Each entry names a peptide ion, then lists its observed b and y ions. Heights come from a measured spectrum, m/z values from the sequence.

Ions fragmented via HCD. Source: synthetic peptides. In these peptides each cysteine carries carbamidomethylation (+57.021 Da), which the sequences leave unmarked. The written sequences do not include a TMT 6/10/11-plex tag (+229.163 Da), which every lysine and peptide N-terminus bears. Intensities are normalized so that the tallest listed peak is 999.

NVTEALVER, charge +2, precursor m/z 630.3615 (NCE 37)
175.119 999 y1
304.162 80 y2
344.213 350 b1
403.230 50 y3
443.282 190 b2
516.314 50 y4
544.329 120 b3
587.351 310 y5
673.372 579 b4
716.394 170 y6
744.409 999 b5
817.441 330 y7
857.493 739 b6
916.510 250 y8
956.561 220 b7
1085.604 280 b8

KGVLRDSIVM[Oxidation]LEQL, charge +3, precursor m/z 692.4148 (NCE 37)
132.102 213 y1
260.160 128 y2
294.218 53 b1 2+
372.263 43 b3 2+
428.805 32 b4 2+
506.855 64 b5 2+
564.369 298 b6 2+
587.428 96 b1
607.885 276 b7 2+
664.427 553 b8 2+
713.961 999 b9 2+
787.479 584 b10 2+
844.021 106 b11 2+
908.542 96 b12 2+

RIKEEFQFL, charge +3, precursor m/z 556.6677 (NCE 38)
132.102 236 y1
193.639 42 b1 2+
279.170 305 y2
386.271 42 b1
428.810 28 b3 2+
493.332 125 b4 2+
557.853 430 b5 2+
631.387 430 b6 2+
695.416 999 b7 2+
768.951 69 b8 2+
1261.767 14 b6

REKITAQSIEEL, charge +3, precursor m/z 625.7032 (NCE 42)
132.102 380 y1
261.145 20 y2
386.271 50 b1
436.790 40 b3 2+
493.332 40 b4 2+
515.314 40 b2
543.855 120 b5 2+
579.374 280 b6 2+
643.403 999 b7 2+
686.919 779 b8 2+
743.461 110 b9 2+
807.983 130 b10 2+
872.504 20 b11 2+
1157.741 30 b6
1372.831 20 b8

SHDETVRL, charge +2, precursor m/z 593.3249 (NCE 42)
288.203 130 y2
317.202 430 b1
349.669 779 b4 2+
387.271 130 y3
400.193 589 b5 2+
435.227 60 y7 2+
454.261 370 b2
488.319 250 y4
527.778 170 b7 2+
569.288 999 b3
617.362 749 y5
698.331 440 b4
732.389 200 y6
799.378 370 b5
869.448 180 y7
898.447 170 b6